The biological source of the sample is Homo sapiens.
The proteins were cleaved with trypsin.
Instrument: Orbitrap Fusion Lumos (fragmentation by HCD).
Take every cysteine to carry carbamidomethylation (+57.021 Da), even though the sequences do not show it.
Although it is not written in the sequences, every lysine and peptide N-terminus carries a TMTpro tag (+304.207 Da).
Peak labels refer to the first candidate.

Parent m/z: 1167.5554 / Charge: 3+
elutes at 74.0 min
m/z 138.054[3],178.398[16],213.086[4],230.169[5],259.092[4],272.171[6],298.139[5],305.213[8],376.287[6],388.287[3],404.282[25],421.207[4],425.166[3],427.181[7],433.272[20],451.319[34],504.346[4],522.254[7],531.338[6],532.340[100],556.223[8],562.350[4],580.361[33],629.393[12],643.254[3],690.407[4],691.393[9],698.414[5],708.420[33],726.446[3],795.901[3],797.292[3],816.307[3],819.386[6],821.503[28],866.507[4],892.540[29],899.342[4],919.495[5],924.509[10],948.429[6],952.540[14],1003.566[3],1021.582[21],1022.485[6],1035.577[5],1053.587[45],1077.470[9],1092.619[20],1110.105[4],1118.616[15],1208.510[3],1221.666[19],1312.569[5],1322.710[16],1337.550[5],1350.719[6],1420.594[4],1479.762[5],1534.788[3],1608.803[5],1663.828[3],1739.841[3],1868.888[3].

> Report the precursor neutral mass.
Multiplying (m/z − 1.00728) by 3 gives a neutral mass of 3499.644 Da.

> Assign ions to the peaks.
451.319 -> y1; 580.361 -> y2; 708.420 -> y3; 821.503 -> y4; 892.540 -> y5; 1021.582 -> y6; 1092.619 -> y7; 1322.710 -> y9; 404.282 -> b1; 532.340 -> b2; 629.393 -> b3; 726.446 -> b4; 952.540 -> b6; 1053.587 -> b7; 1221.666 -> b9; 1350.719 -> b10; 1479.762 -> b11; 1608.803 -> b12; 1739.841 -> b13; 1868.888 -> b14; 562.350 -> y2-H2O; 690.407 -> y3-H2O; 691.393 -> y3-NH3; 1003.566 -> y6-H2O; 1534.788 -> y11-H3PO4; 1663.828 -> y12-H3PO4; 1035.577 -> b7-H2O; 376.287 -> a1; 504.346 -> a2; 259.092 -> internal EE; 298.139 -> internal PAE; 421.207 -> internal PPPE; 427.181 -> internal PAEE; 522.254 -> internal PPPET; 556.223 -> internal PAEEE; 305.213 -> cleaved tag

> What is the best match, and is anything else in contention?
* VQPPPETPAEEEMET[Phospho]ETEAEALQEK (probable)

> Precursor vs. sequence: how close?
Theory gives m/z 1167.5556; the error is then -0.2 ppm.

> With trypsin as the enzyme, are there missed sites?
No site was missed.

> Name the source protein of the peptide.
Proline-, glutamic acid- and leucine-rich protein 1 (PELP1, Q8IZL8), residues 1076 to 1100.

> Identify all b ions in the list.
b1, b2, b3, b4, b6, b7, b9, b10, b11, b12, b13 and b14.